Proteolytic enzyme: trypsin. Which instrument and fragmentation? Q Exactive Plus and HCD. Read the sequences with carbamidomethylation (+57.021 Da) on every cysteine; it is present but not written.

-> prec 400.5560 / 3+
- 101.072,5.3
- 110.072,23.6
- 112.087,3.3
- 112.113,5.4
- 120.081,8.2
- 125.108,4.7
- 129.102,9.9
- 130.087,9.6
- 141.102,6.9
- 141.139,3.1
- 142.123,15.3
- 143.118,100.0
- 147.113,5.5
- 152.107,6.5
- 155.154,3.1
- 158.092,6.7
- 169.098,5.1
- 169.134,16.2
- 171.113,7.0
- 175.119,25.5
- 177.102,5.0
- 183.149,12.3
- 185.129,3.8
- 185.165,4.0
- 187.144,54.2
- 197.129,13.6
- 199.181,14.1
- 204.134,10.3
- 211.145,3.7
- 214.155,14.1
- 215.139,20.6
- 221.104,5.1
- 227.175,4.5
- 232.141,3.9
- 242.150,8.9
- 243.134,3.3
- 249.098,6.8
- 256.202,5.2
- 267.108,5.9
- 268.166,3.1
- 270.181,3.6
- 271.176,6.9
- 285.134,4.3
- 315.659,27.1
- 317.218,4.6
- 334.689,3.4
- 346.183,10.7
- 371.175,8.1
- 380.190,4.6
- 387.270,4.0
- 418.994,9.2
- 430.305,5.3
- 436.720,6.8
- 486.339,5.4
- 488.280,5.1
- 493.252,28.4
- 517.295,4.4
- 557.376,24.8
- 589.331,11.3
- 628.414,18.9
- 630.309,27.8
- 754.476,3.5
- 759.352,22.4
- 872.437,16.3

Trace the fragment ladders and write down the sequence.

The neutral mass is 1198.646 Da for the 3+ precursor at m/z 400.5560.

The y series goes from the C-terminus, and its starting value is water plus a proton (19.018):
y1 175.119: +156.101 = R
y2 232.141: +57.022 = G
y3 346.183: +114.042 = N
y4 493.252: +147.069 = F
y5 630.309: +137.057 = H
y6 759.352: +129.043 = E
y7 872.437: +113.085 = L/I
What is left from the last y ion to MH+: 327.22 = a gap of unknown composition

Result: <gap 327.22>LEHFNGR, incomplete where a mass is shown. Mass does not tell L from I, so L stands for either.

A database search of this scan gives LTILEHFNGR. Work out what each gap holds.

- LTI: calculated 327.216, observed 327.22
The whole peptide comes to 1198.646 Da, against 1198.646 measured.

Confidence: confident
Fragment annotation:
* 110.072 = Imm-H
* 112.087 = Imm-R-NH3
* 120.081 = Imm-F
* 158.092 = y1-NH3
* 175.119 = y1
* 187.144 = a2
* 197.129 = b2-H2O
* 199.181 = int IL-CO
* 215.139 = b2
* 227.175 = int IL
* 232.141 = y2
* 243.134 = int LE
* 249.098 = int EH-H2O
* 267.108 = int EH
* 285.134 = int HF
* 315.659 = y5++
* 346.183 = y3
* 371.175 = y6-H2O++
* 380.190 = int LEH
* 436.720 = y7++
* 493.252 = y4
* 630.309 = y5
* 759.352 = y6
* 872.437 = y7